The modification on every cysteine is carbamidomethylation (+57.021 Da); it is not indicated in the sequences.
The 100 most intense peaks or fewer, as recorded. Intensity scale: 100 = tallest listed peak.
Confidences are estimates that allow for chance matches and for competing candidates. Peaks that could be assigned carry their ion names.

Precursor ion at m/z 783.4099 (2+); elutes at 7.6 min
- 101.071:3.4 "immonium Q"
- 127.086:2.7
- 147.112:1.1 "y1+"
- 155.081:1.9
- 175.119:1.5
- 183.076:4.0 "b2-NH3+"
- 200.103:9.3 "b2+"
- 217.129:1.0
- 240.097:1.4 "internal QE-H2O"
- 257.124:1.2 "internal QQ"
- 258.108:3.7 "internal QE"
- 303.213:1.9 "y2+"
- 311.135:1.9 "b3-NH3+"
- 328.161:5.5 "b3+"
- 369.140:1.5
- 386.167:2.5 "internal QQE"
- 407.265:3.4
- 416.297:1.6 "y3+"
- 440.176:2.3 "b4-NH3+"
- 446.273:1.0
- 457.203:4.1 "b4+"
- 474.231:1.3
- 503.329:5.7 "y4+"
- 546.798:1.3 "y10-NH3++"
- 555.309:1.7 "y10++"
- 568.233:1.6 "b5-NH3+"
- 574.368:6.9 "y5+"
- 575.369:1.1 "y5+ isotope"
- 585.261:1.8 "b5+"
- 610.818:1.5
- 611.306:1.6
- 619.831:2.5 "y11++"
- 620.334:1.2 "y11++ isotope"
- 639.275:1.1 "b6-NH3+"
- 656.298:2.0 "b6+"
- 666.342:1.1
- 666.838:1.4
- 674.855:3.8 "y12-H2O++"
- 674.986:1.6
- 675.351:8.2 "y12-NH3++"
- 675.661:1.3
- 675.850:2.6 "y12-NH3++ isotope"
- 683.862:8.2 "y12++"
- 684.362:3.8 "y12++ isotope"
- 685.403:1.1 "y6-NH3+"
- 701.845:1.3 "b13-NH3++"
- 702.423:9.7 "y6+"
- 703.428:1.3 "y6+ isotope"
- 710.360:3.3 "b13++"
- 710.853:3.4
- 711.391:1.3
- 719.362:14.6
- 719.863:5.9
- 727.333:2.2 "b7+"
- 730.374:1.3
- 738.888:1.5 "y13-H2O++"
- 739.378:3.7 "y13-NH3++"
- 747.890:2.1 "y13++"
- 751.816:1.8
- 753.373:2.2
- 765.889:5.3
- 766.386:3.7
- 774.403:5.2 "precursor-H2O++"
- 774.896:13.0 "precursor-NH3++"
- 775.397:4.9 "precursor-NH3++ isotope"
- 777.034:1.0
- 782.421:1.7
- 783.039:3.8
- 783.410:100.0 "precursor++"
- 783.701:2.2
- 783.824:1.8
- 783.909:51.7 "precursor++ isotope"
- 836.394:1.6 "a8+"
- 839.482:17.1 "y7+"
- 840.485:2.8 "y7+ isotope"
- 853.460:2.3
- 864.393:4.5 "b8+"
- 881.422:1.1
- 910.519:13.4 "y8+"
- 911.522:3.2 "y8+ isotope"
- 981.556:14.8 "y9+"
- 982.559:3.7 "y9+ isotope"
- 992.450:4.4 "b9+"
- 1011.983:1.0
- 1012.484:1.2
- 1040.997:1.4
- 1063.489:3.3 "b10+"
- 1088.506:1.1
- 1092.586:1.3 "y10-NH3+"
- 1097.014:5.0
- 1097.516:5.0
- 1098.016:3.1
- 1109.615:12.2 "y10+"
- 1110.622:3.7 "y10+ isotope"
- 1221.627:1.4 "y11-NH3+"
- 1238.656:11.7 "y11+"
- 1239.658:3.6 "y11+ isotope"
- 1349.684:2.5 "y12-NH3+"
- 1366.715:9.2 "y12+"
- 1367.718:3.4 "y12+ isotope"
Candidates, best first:
  AQQEQAAHQASLRK - 0.99
Mods: none
Molecular formula: C64H108N24O22
Calculated mass: 1564.8070 Da
Share of listed intensity explained: 82%
Bonds covered: 13 of 13
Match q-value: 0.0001
Source protein: Transforming acidic coiled-coil-containing protein 2 (TACC2, O95359)
Protein positions: 2899-2912
Protein's organism: Homo sapiens
Neutral mass: 1564.805 Da
Order taken from the database: none

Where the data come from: The sample was prepared from Homo sapiens. The sample: material: right atrium biopsy; clinical group: mitral valve regurgitation; fraction: 2. Digest: trypsin. Mass spectrometer Q Exactive, fragmentation HCD.